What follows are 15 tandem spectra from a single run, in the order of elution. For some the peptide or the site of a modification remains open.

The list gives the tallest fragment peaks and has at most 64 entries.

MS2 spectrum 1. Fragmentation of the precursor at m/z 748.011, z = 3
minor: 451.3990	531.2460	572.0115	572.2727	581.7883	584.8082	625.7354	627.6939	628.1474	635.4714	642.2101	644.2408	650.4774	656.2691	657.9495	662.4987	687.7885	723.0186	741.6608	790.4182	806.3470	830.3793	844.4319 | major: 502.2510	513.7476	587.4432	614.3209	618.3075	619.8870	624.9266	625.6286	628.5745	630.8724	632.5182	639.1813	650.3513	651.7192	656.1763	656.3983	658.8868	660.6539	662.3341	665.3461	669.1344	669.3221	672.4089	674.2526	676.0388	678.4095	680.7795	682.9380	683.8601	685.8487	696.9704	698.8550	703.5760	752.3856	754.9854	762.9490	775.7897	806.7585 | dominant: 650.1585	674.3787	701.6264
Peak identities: nothing assigned
Assignment: unknown

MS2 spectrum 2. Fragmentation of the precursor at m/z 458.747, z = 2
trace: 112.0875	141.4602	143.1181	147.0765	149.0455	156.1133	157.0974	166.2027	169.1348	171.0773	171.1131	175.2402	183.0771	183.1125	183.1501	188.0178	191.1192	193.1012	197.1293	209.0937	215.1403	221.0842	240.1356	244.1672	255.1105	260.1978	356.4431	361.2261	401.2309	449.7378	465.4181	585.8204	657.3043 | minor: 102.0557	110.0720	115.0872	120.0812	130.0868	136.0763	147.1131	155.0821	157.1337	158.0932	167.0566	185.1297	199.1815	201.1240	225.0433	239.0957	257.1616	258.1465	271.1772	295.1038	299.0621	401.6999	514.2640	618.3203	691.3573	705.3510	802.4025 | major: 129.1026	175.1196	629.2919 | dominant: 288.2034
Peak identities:
- imm E, 102.0557
- imm R-NH3, 112.0875
- y1-NH3, 158.0932
- y1, 175.1196
- b2-NH3, 240.1356
- b2, 257.1616
- y2-NH3, 271.1772
- y2, 288.2034
- parent-H2O++, 449.7378
- b4, 514.2640
- b5, 629.2919
Assignment: KQEQDIR
Estimated confidence: 0.30

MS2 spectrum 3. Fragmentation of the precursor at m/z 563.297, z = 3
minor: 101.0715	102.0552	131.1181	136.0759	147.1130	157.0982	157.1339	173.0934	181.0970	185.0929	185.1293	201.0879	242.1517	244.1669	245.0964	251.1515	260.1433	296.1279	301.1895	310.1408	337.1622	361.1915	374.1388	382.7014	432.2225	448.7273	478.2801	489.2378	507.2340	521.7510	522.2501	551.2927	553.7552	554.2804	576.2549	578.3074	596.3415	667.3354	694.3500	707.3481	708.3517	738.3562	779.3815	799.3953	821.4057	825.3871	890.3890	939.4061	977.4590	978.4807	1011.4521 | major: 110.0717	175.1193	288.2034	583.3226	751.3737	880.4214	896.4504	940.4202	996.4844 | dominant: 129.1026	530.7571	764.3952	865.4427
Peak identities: nothing assigned
Assignment: none found

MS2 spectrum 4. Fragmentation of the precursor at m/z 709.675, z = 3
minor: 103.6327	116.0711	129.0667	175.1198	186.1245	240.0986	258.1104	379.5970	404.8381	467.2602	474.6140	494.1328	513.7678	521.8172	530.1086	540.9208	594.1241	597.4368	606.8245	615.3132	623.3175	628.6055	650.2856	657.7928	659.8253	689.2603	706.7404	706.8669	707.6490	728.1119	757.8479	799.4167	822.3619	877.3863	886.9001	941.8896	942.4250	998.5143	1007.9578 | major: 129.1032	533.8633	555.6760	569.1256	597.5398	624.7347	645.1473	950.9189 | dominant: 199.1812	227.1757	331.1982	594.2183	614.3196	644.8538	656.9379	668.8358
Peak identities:
- y1-H2O, 129.1032
- a2, 199.1812
- b2, 227.1757
- y3, 331.1982
- y6, 614.3196
- y14++, 757.8479
- y8, 799.4167
- y15++, 822.3619
- y16-H2O++, 877.3863
- y17-NH3++, 942.4250
- y17++, 950.9189
- y10, 998.5143
Assignment: ILEQEEEEEQAGKPGEPSK
Estimated confidence: 0.90
Bonds covered: 7 of 18
Taxon: Homo sapiens

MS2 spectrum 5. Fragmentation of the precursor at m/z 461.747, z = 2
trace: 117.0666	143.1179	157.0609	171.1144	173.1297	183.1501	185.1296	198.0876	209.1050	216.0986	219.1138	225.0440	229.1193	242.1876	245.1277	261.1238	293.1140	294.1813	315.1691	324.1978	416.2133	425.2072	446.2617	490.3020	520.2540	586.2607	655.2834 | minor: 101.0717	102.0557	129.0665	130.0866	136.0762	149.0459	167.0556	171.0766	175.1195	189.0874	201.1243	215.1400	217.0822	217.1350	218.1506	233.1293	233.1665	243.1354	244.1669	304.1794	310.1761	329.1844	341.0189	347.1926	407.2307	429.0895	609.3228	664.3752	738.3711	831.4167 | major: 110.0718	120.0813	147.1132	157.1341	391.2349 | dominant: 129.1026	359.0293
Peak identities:
- imm E, 102.0557
- y1-H2O, 129.1026
- y1-NH3, 130.0866
- imm Y, 136.0762
- y1, 147.1132
- a2, 157.1341
- b2, 185.1296
- y2-NH3, 201.1243
- y2, 218.1506
- y3-H2O, 329.1844
- y3, 347.1926
- y4, 446.2617
- y5, 609.3228
- y6, 738.3711
Assignment: ALEYVEAK
Estimated confidence: 0.95
Bonds covered: 6 of 7
Taxon: Homo sapiens

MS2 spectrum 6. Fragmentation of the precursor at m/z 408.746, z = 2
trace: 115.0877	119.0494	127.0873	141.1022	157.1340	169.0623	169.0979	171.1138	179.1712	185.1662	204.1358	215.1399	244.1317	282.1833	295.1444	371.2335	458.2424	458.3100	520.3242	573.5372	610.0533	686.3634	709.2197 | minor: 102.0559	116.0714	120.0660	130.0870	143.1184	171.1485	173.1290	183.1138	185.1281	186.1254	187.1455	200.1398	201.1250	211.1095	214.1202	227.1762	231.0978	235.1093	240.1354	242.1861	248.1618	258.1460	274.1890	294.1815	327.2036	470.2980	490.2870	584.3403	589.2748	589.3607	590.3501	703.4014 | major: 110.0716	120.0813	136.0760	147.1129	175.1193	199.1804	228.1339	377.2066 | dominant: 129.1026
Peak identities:
- y1-H2O, 102.0559
- y1, 120.0660
- a2, 200.1398
- b2-NH3, 211.1095
- b2, 228.1339
- y2-H2O, 231.0978
- b3, 327.2036
- internal LKE, 371.2335
- y3, 377.2066
- internal VLKE, 470.2980
- y4, 490.2870
- y5, 589.3607
- y6-NH3, 686.3634
- y6, 703.4014
Assignment: INVLKET
Estimated confidence: 0.80

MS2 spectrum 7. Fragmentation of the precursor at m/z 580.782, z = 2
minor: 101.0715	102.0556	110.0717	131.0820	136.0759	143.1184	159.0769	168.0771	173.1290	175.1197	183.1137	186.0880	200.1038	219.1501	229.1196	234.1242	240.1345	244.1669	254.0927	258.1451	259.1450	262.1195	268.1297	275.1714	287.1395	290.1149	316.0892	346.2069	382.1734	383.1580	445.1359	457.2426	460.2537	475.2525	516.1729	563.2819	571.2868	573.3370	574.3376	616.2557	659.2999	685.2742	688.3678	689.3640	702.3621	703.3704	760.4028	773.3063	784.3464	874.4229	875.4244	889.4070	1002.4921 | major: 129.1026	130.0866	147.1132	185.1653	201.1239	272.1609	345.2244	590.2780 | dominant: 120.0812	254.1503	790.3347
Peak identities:
- imm Q, 101.0715
- imm E, 102.0556
- y1, 175.1197
- b2-H2O, 240.1345
- b2, 258.1451
- y4, 460.2537
- b7-H2O, 784.3464
- b8, 889.4070
Assignment: KEDQEATSPR
Estimated confidence: 0.30

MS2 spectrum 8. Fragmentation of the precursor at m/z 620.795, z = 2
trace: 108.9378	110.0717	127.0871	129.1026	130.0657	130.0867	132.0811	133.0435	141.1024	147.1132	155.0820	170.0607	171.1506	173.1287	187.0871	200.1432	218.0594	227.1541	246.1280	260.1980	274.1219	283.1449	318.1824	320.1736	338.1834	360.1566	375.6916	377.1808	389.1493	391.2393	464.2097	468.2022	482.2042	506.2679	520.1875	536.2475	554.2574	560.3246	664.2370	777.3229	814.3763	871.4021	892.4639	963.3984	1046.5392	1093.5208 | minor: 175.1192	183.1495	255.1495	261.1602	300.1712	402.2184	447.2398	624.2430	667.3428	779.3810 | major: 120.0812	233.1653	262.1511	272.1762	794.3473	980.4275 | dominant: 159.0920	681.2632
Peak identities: nothing assigned
Assignment: unknown

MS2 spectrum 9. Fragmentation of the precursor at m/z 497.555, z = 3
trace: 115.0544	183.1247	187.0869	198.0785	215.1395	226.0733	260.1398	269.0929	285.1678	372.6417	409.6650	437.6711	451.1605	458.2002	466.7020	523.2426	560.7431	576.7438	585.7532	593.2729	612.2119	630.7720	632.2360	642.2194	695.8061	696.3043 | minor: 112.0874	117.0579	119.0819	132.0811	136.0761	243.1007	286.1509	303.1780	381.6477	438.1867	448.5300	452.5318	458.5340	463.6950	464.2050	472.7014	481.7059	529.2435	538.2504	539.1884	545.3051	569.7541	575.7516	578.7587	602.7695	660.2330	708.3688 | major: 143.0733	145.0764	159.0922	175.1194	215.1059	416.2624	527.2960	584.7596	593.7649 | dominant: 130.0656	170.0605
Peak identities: nothing assigned
Assignment: unidentified

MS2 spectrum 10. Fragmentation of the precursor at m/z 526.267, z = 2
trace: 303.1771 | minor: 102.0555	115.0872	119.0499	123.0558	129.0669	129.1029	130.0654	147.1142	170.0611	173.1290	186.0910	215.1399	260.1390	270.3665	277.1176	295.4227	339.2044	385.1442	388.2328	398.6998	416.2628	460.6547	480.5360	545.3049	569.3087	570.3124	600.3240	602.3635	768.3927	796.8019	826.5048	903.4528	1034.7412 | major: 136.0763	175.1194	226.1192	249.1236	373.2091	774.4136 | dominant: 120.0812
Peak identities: nothing assigned
Assignment: no peptide assigned

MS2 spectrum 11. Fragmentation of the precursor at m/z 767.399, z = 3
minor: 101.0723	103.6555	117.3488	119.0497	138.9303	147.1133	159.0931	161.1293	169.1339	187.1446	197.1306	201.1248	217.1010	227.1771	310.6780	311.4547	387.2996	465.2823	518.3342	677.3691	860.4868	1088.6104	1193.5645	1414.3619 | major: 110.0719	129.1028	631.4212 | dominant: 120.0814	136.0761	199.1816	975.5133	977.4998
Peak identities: nothing assigned
Assignment: unknown

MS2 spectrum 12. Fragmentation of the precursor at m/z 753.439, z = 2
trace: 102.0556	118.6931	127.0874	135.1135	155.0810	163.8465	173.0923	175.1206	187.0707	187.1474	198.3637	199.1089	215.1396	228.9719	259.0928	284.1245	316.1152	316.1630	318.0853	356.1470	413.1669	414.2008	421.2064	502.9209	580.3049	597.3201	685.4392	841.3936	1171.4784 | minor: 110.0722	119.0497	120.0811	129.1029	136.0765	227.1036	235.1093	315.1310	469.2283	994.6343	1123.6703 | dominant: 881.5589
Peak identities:
- imm E, 102.0556
- internal GP-CO, 127.0874
- a2, 129.1029
- internal GP, 155.0810
- y1, 175.1206
- internal PE-CO, 199.1089
- internal PE, 227.1036
- internal EE, 259.0928
- internal GPE, 284.1245
- internal PEE, 356.1470
- internal GPEE, 413.1669
- internal PEEL, 469.2283
- y6, 685.4392
- y8, 881.5589
- y9, 994.6343
- y10, 1123.6703
Assignment: VGPEELPVVGQLLR
Estimated confidence: 0.85
Bonds covered: 5 of 13
Taxon: Homo sapiens

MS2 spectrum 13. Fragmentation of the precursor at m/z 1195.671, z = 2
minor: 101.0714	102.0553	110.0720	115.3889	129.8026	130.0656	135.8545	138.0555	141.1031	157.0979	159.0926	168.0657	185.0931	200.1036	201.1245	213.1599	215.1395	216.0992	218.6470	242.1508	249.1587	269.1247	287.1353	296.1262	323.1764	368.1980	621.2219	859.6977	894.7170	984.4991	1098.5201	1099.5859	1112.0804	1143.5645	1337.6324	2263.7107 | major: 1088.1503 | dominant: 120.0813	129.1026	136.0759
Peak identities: nothing assigned
Assignment: no peptide assigned

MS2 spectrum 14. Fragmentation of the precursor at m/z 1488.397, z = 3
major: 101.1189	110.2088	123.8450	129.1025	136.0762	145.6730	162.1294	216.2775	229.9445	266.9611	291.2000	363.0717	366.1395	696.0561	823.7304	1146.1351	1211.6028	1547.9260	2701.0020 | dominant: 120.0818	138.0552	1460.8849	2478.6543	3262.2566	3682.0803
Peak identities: nothing assigned
Assignment: none found

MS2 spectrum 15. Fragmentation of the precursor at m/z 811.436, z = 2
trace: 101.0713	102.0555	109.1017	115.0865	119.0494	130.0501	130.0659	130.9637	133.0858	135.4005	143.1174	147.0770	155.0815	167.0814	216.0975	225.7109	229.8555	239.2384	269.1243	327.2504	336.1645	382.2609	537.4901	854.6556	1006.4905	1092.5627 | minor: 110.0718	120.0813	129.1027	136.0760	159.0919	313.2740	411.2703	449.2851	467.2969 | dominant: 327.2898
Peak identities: nothing assigned
Assignment: no confident match

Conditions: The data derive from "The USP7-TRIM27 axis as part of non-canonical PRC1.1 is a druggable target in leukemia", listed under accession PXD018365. The origin of the sample is Homo sapiens. The sample: strain: K562; genotype: expressing GFP-RING1B; treatment: vehicle (DMSO); extract: GFP-Trap pull-down. The protease used was trypsin. Run on Q Exactive, fragmented with HCD.